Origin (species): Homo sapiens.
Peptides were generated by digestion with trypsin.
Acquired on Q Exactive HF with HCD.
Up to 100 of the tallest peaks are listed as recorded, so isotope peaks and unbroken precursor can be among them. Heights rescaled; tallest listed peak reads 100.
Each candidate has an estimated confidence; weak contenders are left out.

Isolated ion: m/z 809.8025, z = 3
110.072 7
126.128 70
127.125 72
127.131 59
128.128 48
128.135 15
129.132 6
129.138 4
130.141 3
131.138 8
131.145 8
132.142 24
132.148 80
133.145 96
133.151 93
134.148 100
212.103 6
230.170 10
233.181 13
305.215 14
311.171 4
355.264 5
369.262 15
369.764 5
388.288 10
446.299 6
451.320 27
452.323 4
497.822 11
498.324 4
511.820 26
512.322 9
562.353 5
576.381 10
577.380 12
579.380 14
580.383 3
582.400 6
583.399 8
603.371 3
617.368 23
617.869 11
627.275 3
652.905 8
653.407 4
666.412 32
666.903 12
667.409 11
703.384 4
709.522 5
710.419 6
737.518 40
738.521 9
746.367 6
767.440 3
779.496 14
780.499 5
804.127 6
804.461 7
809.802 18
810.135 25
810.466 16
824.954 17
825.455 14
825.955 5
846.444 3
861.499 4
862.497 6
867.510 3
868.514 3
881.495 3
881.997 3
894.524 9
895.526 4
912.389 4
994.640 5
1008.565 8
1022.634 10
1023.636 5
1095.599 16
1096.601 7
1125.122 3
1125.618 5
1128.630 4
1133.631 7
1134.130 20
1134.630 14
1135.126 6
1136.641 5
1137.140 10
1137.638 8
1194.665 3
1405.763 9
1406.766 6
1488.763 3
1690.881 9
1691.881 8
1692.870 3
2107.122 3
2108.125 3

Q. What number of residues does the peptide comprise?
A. A total of 14 residues.

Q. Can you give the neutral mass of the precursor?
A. By the relation M = (m/z − 1.00728) × 3, M is 2426.386 Da.

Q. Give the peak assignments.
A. 126.128 tag reporter, 127.125 tag reporter, 127.131 tag reporter, 128.128 tag reporter, 128.135 tag reporter, 129.132 tag reporter, 129.138 tag reporter, 130.141 tag reporter, 131.138 tag reporter, 131.145 tag reporter, 132.142 tag reporter, 132.148 tag reporter, 133.145 tag reporter, 133.151 tag reporter, 134.148 tag reporter, 212.103 int. PN, 305.215 tag ion, 311.171 int. PNV, 369.262 b1^2, 369.764 b1^2 iso1, 446.299 b3^2, 451.320 y1, 452.323 y1 iso1, 511.820 b4^2, 512.322 b4^2 iso1, 562.353 y2-NH3, 579.380 y2, 580.383 y2 iso1, 617.368 b6^2, 617.869 b6^2 iso1, 627.275 int. PNVSND, 666.412 y3, 666.903 b7^2, 667.409 b7^2 iso1, 703.384 y10^2, 709.522 a1, 710.419 b8^2, 737.518 b1, 738.521 b1 iso1, 767.440 b9^2, 779.496 y4, 780.499 y4 iso1, 804.127 p-NH3^3, 804.461 p-NH3^3 iso1, 809.802 p^3, 810.135 p^3 iso1, 810.466 p^3 iso2, 824.954 b10^2, 825.455 b10^2 iso1, 825.955 b10^2 iso2, 881.495 b11^2, 881.997 b11^2 iso1, 894.524 y5, 895.526 y5 iso1, 994.640 a4, 1008.565 y6, 1022.634 b4, 1023.636 b4 iso1, 1095.599 y7, 1096.601 y7 iso1, 1194.665 y8, 1405.763 y10, 1406.766 y10 iso1, 1690.881 y13, 1691.881 y13 iso1, 1692.870 y13 iso2

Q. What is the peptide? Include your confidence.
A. [TMTpro]-K[TMTpro]PGMPNVSNDLSQK[TMTpro]
Conf.: secure

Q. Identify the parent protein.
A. Histone acetyltransferase p300 (EP300, Q09472), residues 1570 to 1583.